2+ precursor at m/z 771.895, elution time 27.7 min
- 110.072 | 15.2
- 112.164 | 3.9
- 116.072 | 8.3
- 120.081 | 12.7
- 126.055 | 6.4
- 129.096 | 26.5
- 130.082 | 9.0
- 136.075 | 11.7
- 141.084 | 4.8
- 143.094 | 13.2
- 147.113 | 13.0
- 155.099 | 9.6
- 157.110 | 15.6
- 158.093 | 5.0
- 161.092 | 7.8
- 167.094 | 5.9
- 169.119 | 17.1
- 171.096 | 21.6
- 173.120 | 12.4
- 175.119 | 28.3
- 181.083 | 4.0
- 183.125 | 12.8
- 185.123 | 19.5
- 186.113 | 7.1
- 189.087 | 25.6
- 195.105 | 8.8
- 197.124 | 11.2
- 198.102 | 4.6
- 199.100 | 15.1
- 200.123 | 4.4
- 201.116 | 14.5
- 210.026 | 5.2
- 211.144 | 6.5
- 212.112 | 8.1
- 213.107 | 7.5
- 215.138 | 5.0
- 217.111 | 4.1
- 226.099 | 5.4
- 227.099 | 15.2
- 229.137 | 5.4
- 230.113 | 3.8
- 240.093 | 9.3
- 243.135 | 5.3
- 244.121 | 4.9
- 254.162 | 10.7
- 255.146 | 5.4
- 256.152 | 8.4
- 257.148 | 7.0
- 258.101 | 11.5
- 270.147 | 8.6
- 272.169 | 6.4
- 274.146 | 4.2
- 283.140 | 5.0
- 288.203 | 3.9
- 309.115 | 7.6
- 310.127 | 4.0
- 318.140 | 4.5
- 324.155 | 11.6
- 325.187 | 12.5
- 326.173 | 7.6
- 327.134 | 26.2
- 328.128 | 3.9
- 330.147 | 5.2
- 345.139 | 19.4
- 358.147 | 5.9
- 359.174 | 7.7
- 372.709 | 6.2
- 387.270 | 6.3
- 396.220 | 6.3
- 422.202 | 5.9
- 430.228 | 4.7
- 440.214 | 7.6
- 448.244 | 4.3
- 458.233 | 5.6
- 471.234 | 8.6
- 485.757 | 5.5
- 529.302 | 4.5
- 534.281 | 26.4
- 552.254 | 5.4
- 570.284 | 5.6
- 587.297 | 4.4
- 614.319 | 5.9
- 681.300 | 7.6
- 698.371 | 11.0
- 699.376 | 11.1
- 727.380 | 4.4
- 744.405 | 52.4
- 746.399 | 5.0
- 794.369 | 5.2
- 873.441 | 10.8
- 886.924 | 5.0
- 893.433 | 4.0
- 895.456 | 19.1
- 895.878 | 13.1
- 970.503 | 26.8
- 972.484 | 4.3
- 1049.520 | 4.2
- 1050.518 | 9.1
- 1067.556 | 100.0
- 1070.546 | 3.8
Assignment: STSSLPPEPMEIVR
How sure: very high, 99%
Modified residues: none; Calculated monoisotopic mass: 1541.7759 Da; Share of listed intensity explained: 33%; Cleavages seen: 7 of 13; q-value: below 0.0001; Protein's organism: Mus musculus; Measured neutral mass: 1541.775 Da; Residues the ladder does not order: S1-T2, S3-L5, P9-E11, I12-V13
Ion assignments: 157.110 = y1-H2O, 158.093 = y1-NH3, 161.092 = a2, 175.119 = y1, 189.087 = b2, 324.155 = internal-PPE, 345.139 = b4-H2O, 387.270 = y3, 485.757 = y8^2, 534.281 = y9^2, 727.380 = y6-NH3, 744.405 = y6, 873.441 = y7, 970.503 = y8, 1067.556 = y9

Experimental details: The sample was prepared from Mus musculus. Recorded for this sample: strain: C57BL/6J; material: retina; extract: global proteome (no glycan enrichment). Digest: trypsin. Acquisition was done on LTQ Orbitrap Velos.